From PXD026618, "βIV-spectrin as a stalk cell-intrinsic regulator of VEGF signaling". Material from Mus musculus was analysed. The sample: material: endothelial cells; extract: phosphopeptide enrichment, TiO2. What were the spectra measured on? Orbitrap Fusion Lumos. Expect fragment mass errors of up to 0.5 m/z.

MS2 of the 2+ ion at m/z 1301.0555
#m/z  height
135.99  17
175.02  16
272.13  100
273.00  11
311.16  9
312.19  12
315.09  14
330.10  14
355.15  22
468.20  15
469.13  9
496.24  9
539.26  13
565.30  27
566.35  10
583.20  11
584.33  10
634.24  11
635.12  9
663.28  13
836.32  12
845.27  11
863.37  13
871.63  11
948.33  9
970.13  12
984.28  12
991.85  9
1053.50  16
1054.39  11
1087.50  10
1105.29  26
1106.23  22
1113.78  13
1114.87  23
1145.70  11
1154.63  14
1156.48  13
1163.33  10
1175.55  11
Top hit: VQSLEGEKLS(ph)PKS(ph)DIS(ph)PLT(ph)PR
Probability: 95%
Molecular formula: C99H173N27O46P4; Share of listed intensity explained: 41%; Protein match: Microtubule-associated protein 1B (Map1b, P14873); Location: 1766-1786; Species: Mus musculus
Interpreted peaks:
- 272.13: y2
- 565.30: y5-H3PO4
- 355.15: y3-H3PO4
- 175.02: y1
- 1053.50: b10-H3PO4
- 468.20: y4-H3PO4
- 315.09: b3
- 663.28: y5
- 539.26: b5-H2O
- 1054.39: b10-H3PO4 isotope
- 1087.50: y17++